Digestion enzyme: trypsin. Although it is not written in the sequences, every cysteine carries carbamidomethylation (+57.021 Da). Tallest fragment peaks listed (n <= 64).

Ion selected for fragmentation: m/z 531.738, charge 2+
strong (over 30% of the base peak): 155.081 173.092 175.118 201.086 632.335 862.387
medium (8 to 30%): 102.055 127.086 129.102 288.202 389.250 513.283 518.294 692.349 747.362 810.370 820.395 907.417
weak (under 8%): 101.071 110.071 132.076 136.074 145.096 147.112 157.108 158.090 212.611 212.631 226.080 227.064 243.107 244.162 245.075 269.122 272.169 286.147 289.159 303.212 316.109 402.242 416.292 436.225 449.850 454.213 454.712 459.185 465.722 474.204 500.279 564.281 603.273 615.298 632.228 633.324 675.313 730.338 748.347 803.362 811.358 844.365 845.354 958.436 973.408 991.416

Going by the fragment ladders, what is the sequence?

The precursor sits at m/z 531.738 with charge 2+, so the neutral mass is 1061.461 Da.

Series: y; read from: C-terminus; start: water plus a proton (19.018):
y1 175.118: +156.100 = R
y2 288.202: +113.084 = L/I
y3 389.250: +101.048 = T
y4 518.294: +129.044 = E
y5 632.335: +114.041 = N
y6 747.362: +115.027 = D
y7 862.387: +115.025 = D
Taking the last y ion from MH+ leaves 200.08 = a gap consistent with A + E

b ladder, starting at 1.007 for a proton, read from the N-terminus:
b2 201.086: +200.079 = a gap consistent with A + E
b3 316.109: +115.023 = D

Combined: <gap 200.079>DDNETLR. These steps give only the mass of each gap. L stands for leucine or isoleucine, which have the same mass.

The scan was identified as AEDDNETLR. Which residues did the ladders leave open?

AE accounts for the 200.079 gap (calc. 200.080).
Calculated mass 1061.463 Da; observed 1061.461 Da.

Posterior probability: 0.99
Peak labels: 862.387 [y7] | 173.092 [a2] | 175.118 [y1] | 201.086 [b2] | 632.335 [y5] | 102.055 [imm E] | 747.362 [y6] | 389.250 [y3] | 518.294 [y4] | 288.202 [y2] | 845.354 [y7-NH3] | 158.090 [y1-NH3] | 316.109 [b3] | 227.064 [int. ED-H2O] | 245.075 [int. ED] | 500.279 [y4-H2O] | 157.108 [y1-H2O] | 730.338 [y6-NH3]